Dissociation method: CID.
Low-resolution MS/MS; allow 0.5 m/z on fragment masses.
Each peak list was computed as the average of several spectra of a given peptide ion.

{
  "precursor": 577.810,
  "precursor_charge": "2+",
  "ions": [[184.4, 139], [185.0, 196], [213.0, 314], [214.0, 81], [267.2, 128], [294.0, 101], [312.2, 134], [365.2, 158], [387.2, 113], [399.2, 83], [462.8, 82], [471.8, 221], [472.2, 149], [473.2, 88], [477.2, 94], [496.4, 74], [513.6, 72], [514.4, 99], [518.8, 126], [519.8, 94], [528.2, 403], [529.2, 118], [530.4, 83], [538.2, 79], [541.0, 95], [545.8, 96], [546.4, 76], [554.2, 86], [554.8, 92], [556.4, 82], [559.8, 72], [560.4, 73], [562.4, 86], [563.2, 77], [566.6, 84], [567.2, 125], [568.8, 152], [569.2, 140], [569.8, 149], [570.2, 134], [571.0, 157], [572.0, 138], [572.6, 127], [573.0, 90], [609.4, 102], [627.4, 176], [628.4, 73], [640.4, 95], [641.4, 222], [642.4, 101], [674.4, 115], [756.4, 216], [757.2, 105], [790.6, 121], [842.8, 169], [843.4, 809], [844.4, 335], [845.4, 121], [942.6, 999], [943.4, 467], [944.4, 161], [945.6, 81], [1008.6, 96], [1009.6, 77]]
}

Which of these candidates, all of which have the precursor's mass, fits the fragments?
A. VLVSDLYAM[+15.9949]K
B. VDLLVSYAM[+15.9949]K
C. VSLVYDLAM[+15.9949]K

Candidate A: VLVSDLYAM[+15.9949]K. Looking at matched b and y ions, we get 15 for A, 6 for B and 8 for C.

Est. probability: 99%
Interpreted peaks:
213.0: b2
312.2: b3
365.2: y3
399.2: b4
471.8: y8++
496.4: b5-H2O
514.4: b5
528.2: y4
529.2: y4 iso1
568.8: prec-H2O++
609.4: b6-H2O
627.4: b6
628.4: b6 iso1
641.4: y5
642.4: y5 iso1
756.4: y6
843.4: y7
844.4: y7 iso1
942.6: y8
943.4: y8 iso1
1008.6: b9
1009.6: b9 iso1